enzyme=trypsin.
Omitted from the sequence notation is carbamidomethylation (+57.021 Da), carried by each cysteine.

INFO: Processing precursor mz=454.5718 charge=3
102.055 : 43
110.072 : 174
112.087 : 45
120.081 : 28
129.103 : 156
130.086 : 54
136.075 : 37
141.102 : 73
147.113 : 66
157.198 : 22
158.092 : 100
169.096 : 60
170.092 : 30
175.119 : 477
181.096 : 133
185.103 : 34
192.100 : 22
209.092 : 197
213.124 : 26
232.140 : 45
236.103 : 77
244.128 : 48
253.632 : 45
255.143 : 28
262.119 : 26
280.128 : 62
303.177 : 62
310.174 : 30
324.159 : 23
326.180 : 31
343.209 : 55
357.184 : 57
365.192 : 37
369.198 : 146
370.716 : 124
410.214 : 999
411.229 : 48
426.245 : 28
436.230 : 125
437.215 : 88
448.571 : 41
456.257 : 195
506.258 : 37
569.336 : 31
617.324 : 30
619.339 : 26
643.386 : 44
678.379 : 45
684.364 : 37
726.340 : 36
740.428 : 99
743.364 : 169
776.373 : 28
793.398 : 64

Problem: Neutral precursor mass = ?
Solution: First m/z − 1.00728, then × 3: 1360.694 Da.

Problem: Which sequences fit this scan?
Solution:
#1 RLTQEDLHHGR (confidence 98%)

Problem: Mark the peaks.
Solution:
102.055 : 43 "immonium E"
110.072 : 174 "immonium H"
112.087 : 45 "immonium R-NH3"
120.081 : 28 "unknown"
129.103 : 156 "unknown"
130.086 : 54 "unknown"
136.075 : 37 "unknown"
141.102 : 73 "unknown"
147.113 : 66 "unknown"
157.198 : 22 "unknown"
158.092 : 100 "y1-NH3"
169.096 : 60 "unknown"
170.092 : 30 "unknown"
175.119 : 477 "y1"
181.096 : 133 "unknown"
185.103 : 34 "y3++"
192.100 : 22 "unknown"
209.092 : 197 "unknown"
213.124 : 26 "unknown"
232.140 : 45 "y2"
236.103 : 77 "unknown"
244.128 : 48 "unknown"
253.632 : 45 "y4++"
255.143 : 28 "unknown"
262.119 : 26 "unknown"
280.128 : 62 "unknown"
303.177 : 62 "unknown"
310.174 : 30 "y5++"
324.159 : 23 "unknown"
326.180 : 31 "unknown"
343.209 : 55 "unknown"
357.184 : 57 "unknown"
365.192 : 37 "unknown"
369.198 : 146 "y3"
370.716 : 124 "unknown"
410.214 : 999 "unknown"
411.229 : 48 "unknown"
426.245 : 28 "unknown"
436.230 : 125 "unknown"
437.215 : 88 "unknown"
448.571 : 41 "parent-H2O+++"
456.257 : 195 "unknown"
506.258 : 37 "y4"
569.336 : 31 "unknown"
617.324 : 30 "unknown"
619.339 : 26 "y5"
643.386 : 44 "unknown"
678.379 : 45 "unknown"
684.364 : 37 "unknown"
726.340 : 36 "b6-NH3"
740.428 : 99 "unknown"
743.364 : 169 "b6"
776.373 : 28 "unknown"
793.398 : 64 "unknown"